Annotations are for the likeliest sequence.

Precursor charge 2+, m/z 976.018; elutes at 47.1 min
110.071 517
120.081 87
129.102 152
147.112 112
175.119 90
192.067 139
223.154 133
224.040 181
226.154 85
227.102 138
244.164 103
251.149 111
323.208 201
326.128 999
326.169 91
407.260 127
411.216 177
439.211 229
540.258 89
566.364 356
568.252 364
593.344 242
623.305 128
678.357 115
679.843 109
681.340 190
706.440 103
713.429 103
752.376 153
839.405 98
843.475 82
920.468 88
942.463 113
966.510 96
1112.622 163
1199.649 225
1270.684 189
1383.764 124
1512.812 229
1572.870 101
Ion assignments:
ion	m/z
y1 +K	147.112
y3 +FL	407.260
y4 +W	593.344
y6 +HI	843.475
y9 +PTA	1112.622
y10 +S	1199.649
y11 +A	1270.684
y12 +L	1383.764
y13 +E	1512.812
b3 +MGH	326.128
b4 +I	439.211
b5 +E	568.252
b6 +L	681.340
b7 +A	752.376
b8 +S	839.405
b12(2+)	623.305
b13(2+) +I	679.843
y1-H2O	129.102
a4	411.216
a5	540.258
int HI-CO	223.154
int HI	251.149
immonium H	110.071
immonium F	120.081
Top hit: MGHIELASPTAHIWFLK - 99%
Modified residues: none
Molecular formula: C92H139N23O22S
Explained intensity: 71%
Bonds covered: 11 of 16
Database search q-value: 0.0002
Stretches of unproven order: M1-H3, P9-A11, F15-L16

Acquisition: Protease used: trypsin. Mass spectrometer: Q Exactive HF.